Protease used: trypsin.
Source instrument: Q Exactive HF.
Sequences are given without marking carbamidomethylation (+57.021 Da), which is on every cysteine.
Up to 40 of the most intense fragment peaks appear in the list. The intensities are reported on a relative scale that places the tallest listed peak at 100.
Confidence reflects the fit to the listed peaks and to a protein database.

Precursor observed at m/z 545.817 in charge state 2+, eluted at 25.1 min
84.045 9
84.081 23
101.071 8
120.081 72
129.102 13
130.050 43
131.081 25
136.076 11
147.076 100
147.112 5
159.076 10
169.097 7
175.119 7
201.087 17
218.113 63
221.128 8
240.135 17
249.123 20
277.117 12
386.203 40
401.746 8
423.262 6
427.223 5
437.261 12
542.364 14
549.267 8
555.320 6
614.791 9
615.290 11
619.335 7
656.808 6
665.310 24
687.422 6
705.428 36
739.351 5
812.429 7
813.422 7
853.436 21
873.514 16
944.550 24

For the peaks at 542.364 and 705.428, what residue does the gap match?
Spacing 163.064 -> tyrosine (Y), residue mass 163.063.

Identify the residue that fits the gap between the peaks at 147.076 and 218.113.
A gap of 71.037 fits alanine (A), residue mass 71.037.

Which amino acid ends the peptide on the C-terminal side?
Glutamine, symbol Q.

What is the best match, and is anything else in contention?
KKVSVYPAAQ [99%]

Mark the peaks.
84.045  imm. Q-NH3
84.081  imm. K-NH3
101.071  imm. Q
130.050  y1-NH3
136.076  imm. Y
147.076  y1
169.097  PA internal
201.087  y2-NH3
218.113  y2
240.135  PAA internal
386.203  y4
401.746  b7++
437.261  b8++
542.364  b5
549.267  y5
687.422  b6-H2O
705.428  b6
873.514  b8
944.550  b9

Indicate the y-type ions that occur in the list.
y1, y2, y4 and y5.

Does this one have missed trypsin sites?
2 missed, following K1 and K2.

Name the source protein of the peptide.
Large ribosomal subunit protein bL27 (rpmA, A0ABM5LZX3), residues 85 to 94.